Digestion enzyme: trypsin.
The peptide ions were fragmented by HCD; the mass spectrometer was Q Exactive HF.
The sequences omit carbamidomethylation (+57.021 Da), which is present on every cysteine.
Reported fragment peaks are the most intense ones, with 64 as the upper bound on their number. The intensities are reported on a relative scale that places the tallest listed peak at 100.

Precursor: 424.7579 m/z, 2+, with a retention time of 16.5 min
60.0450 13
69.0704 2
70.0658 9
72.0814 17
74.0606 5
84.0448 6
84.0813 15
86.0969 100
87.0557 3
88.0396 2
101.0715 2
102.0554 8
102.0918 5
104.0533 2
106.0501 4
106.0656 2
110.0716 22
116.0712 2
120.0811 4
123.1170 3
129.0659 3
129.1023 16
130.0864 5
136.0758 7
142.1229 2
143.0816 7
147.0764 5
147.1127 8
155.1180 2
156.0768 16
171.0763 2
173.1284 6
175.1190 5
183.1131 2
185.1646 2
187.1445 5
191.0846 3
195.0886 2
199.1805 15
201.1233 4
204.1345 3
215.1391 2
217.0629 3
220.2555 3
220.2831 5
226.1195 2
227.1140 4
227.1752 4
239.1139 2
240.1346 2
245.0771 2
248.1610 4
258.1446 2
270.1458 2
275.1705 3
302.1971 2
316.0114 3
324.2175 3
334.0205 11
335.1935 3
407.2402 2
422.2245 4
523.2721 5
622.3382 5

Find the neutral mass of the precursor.
M = (m/z − 1.00728) × 2 = 847.501 Da.

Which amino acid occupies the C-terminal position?
Lysine [K].

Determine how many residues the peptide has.
The peptide is 8 residues long.

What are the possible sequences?
LLVTSSTK, probability 99%

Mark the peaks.
86.10 (imm L/I), 72.08 (imm V), 129.10 (y1-H2O), 84.08 (imm K-NH3), 199.18 (a2), 60.05 (imm S), 147.11 (y1), 173.13 (int(VT-CO)), 523.27 (y5), 130.09 (y1-NH3), 622.34 (y6), 74.06 (imm T), 227.18 (b2), 248.16 (y2), 201.12 (int(VT)), 422.22 (y4), 335.19 (y3), 183.11 (int(VT-H2O))

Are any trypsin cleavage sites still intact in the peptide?
Missed cleavages: none.

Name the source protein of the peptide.
Autophagy-related protein 18 (PF3D7_1012900, Q8IJR6), residues 212 to 219.

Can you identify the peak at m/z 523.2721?
m/z 523.2721: y5, the last 5 residues (TSSTK), charge 1+.

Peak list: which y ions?
y1, y2, y3, y4, y5 and y6.